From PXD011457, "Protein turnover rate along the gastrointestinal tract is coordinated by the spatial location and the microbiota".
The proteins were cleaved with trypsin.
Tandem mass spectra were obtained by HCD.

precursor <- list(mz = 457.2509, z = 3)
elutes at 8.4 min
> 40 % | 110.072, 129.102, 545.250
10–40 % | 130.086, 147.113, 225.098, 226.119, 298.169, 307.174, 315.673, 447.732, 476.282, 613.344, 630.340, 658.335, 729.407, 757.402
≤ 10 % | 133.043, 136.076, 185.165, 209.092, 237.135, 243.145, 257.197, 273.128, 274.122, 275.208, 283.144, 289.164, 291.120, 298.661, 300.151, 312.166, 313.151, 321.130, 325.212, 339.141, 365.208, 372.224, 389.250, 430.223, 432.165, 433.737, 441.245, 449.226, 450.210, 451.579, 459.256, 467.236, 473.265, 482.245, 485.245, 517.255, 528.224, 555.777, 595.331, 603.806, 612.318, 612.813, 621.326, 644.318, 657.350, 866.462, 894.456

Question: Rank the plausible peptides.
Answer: LC(+57.02)RDLVHSNKK
Assignment confidence: high, 99%

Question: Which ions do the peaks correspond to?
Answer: 110.07 [imm H]; 129.10 [y1-H2O]; 545.25 [b4]; 757.40 [b6]; 130.09 [y1-NH3]; 729.41 [a6]; 658.34 [b5]; 147.11 [y1]; 476.28 [y4]; 630.34 [a5]; 307.17 [y5(2+)]; 225.10 [internal HS]; 613.34 [y5]; 298.17 [y5-H2O(2+)]; 447.73 [b7(2+)]; 273.13 [b4(2+)]; 389.25 [y3]; 467.24 [internal HSNK]; 595.33 [y5-H2O]; 243.15 [internal NK]; 432.17 [internal C(+57.02)RD]; 430.22 [b3]; 866.46 [a7]; 528.22 [b4-NH3]; 275.21 [y2]; 257.20 [y2-H2O]; 298.66 [y5-NH3(2+)]; 517.26 [a4]; 339.14 [internal HSN]; 612.32 [b10(2+)]; 237.14 [internal VH]; 894.46 [b7]; 133.04 [imm C(cam)]; 459.26 [y4-NH3]; 274.12 [b2]; 603.81 [b10-NH3(2+)]; 482.25 [b8-H2O(2+)]; 451.58 [precursor-NH3(3+)]; 321.13 [internal HSN-H2O]; 372.22 [y3-NH3]

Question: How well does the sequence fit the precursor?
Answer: The deviation from the calculated m/z of 457.2505 is +0.9 ppm.